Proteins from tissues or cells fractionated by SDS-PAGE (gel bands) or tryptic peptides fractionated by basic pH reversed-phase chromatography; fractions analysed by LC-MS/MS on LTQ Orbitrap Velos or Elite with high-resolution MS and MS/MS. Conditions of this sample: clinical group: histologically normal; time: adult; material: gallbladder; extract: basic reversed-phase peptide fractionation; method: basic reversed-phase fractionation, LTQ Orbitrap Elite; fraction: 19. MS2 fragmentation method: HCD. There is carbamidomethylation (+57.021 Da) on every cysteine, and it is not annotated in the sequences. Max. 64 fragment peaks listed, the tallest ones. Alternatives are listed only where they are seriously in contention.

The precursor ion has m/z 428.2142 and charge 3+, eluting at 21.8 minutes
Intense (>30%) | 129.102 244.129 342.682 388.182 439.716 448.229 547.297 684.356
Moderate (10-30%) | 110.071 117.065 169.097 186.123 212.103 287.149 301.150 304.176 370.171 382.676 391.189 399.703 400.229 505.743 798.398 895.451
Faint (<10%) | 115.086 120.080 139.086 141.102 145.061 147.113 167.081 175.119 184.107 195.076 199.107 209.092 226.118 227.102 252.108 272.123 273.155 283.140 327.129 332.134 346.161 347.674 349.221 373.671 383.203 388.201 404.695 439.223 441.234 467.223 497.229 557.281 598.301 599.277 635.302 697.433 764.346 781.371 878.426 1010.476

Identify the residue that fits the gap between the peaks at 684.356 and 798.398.
Between the peaks lies a gap of 114.042, matching asparagine (N), for which the residue mass is 114.043.

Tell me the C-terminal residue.
Glycine, written G.

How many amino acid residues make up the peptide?
12 residues in total.

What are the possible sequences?
SGKDPNHFRPAG
How sure: 0.99

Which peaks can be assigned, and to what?
y3 +PAG at 244.129, y4 +R at 400.229, y5 +F at 547.297, y6 +H at 684.356, y6++ at 342.682, y7 +N at 798.398, y7++ at 399.703, y8 +P at 895.451, y8++ at 448.229, y9 +D at 1010.476, y9++ at 505.743, y11++ +GK at 598.301, b2 +SG at 145.061, b3 +K at 273.155, b4 +D at 388.182, b6 +PN at 599.277, y3-H2O at 226.118, y4-NH3 at 383.203, y7-NH3 at 781.371, y7-NH3++ at 391.189, y8-NH3 at 878.426, y8-NH3++ at 439.716, y9-NH3++ at 497.229, b4-H2O at 370.171, b5-H2O at 467.223, a2 at 117.065, internal PA-CO at 141.102, internal PA at 169.097, internal PN-CO at 184.107, internal GK at 186.123, internal PN at 212.103, internal NH at 252.108, internal GKD at 301.150, internal FR at 304.176, internal DPN at 327.129, internal HFR at 441.234, immonium H at 110.071, immonium F at 120.080